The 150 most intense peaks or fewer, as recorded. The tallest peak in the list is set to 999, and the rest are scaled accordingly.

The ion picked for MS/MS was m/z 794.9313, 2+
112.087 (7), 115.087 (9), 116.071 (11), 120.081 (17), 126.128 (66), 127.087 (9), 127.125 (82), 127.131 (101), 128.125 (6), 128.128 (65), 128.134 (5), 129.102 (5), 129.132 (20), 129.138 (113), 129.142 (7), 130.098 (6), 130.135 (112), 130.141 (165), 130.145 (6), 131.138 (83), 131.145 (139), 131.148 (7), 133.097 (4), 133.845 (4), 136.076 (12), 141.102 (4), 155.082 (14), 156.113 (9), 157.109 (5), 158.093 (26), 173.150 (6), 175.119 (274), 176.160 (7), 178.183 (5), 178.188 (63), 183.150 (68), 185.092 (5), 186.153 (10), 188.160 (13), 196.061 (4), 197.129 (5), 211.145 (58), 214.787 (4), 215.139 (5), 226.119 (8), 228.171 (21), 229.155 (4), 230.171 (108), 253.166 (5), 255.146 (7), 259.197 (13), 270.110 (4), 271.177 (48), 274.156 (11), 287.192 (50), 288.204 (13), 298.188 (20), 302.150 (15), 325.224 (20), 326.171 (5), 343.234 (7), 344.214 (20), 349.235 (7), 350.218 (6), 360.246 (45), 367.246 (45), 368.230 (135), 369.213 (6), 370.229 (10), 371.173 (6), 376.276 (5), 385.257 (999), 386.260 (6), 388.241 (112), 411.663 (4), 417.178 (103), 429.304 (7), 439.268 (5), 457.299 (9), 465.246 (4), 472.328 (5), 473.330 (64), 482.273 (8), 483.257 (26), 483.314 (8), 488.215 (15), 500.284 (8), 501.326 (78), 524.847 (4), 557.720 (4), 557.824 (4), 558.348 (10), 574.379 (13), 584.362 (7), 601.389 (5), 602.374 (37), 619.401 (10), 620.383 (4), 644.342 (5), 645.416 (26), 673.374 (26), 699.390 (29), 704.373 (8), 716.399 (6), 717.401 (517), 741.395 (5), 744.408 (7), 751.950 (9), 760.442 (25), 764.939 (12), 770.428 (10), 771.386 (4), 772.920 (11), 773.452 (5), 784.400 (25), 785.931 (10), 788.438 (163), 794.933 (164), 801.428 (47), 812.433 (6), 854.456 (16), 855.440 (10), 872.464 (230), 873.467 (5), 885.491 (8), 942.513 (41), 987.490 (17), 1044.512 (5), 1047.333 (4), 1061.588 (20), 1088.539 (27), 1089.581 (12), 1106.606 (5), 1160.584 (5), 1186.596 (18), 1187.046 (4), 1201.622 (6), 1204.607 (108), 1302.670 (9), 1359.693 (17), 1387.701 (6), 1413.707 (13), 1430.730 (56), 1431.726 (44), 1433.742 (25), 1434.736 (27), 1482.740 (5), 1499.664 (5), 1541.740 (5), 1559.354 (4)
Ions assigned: y1 +R (175.119); y2 +L (288.204); y3 +P (385.257); y4 +D (500.284); y6 +GF (704.373); y7 +P (801.428); y8 +A (872.464); y9 +D (987.490); y10 +T (1088.539); y11 +I (1201.622); y12 +T (1302.670); b1 +(+229.16)-G (287.192); b2 +T (388.241); b3 +I (501.326); b4 +T (602.374); b5 +D (717.401); b6 +A (788.438); b7 +P (885.491); b8 +G (942.513); b9 +F (1089.581); b10 +D (1204.607); y1-H2O (157.109); y1-NH3 (158.093); y2-NH3 (271.177); y3-H2O (367.246); y3-NH3 (368.230); y4-H2O (482.273); y4-NH3 (483.257); y7-NH3 (784.400); y8-H2O (854.456); y8-NH3 (855.440); b2-H2O (370.229); b3-H2O (483.314); b4-H2O (584.362); b5-H2O (699.390); b6-H2O (770.428); b10-H2O (1186.596); a1 (259.197); a2 (360.246); a3 (473.330); a4 (574.379); a6 (760.442); a9 (1061.588); prec-H2O²⁺ (785.931); prec²⁺ (794.933); PG-CO internal (127.087); PG internal (155.082); PL-CO internal (183.150); TI-H2O internal (197.129); PL internal (211.145); TI internal (215.139); APG internal (226.119); PGF internal (302.150); DPL internal (326.171); PGFD internal (417.178); R-NH3 immonium (112.087); F immonium (120.081); cleaved tag (230.171); reporter ion (126.128); reporter ion (127.125); reporter ion (127.131); reporter ion (128.125); reporter ion (128.128); reporter ion (128.134); reporter ion (129.132); reporter ion (129.138); reporter ion (129.142); reporter ion (130.135); reporter ion (130.141); reporter ion (130.145); reporter ion (131.138); reporter ion (131.145); reporter ion (131.148); y3+i (386.260); y8+i (873.467)
Best hit: (+229.16)-GTITDAPGFDPLR [0.99]
PTMs: a TMT 6/10/11-plex tag on the N-terminus | Molecular formula: C68[13C]4H114N17[15N]O22 | Theoretical neutral mass: 1587.8460 Da | Bond coverage: 12 of 12 | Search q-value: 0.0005 | Protein: Annexin A11 (ANXA11, P50995) | Position in protein: 192-204 | Protein's organism: Homo sapiens | Neutral mass: 1587.848 Da

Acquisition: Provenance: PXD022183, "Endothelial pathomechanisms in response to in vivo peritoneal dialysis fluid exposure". The biological source of the sample is Homo sapiens. enzyme=trypsin. Run on Q Exactive, fragmented with HCD.